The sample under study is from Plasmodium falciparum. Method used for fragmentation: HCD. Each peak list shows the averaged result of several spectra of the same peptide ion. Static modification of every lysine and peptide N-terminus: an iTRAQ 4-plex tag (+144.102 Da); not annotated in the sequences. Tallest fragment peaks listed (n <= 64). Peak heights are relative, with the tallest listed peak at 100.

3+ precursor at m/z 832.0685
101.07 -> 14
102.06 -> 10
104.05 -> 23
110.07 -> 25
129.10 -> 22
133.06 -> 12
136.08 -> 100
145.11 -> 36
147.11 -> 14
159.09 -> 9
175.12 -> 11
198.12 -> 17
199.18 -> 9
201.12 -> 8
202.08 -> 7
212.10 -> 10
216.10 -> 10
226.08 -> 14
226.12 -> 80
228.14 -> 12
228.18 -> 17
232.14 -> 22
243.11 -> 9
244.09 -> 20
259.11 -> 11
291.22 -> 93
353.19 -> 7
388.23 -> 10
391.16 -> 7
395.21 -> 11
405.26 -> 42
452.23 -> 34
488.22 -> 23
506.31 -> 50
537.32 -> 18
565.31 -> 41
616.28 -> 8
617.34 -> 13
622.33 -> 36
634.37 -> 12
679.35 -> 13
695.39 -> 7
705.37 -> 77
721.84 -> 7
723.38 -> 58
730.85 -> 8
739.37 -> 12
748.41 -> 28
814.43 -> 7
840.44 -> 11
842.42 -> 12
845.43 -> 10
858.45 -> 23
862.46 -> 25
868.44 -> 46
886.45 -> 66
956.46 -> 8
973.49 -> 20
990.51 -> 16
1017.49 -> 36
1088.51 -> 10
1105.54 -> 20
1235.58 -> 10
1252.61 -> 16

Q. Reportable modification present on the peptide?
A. Modifications to report: none.

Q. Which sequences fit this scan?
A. SYGLGTYMPQFDQNNQTNK
Reliability: 99%

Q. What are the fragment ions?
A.
* 291.22 = y1
* 405.26 = y2
* 506.31 = y3
* 634.37 = y4
* 748.41 = y5
* 862.46 = y6
* 990.51 = y7
* 1105.54 = y8
* 1252.61 = y9
* 739.37 = y11^2
* 232.14 = b1
* 395.21 = b2
* 452.23 = b3
* 565.31 = b4
* 622.33 = b5
* 723.38 = b6
* 886.45 = b7
* 1017.49 = b8
* 388.23 = y2-NH3
* 617.34 = y4-NH3
* 845.43 = y6-NH3
* 973.49 = y7-NH3
* 1088.51 = y8-NH3
* 1235.58 = y9-NH3
* 730.85 = y11-NH3^2
* 705.37 = b6-H2O
* 868.44 = b7-H2O
* 537.32 = a4
* 695.39 = a6
* 858.45 = a7
* 198.12 = PQ-CO internal
* 216.10 = TN internal
* 226.12 = PQ internal
* 228.14 = GLG internal
* 243.11 = QN internal
* 244.09 = DQ internal
* 391.16 = QFD internal
* 488.22 = PQFD internal
* 616.28 = PQFDQ internal
* 101.07 = imm Q
* 104.05 = imm M
* 136.08 = imm Y
* 145.11 = cleaved tag

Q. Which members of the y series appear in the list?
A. y1, y2, y3, y4, y5, y6, y7, y8, y9 and y11.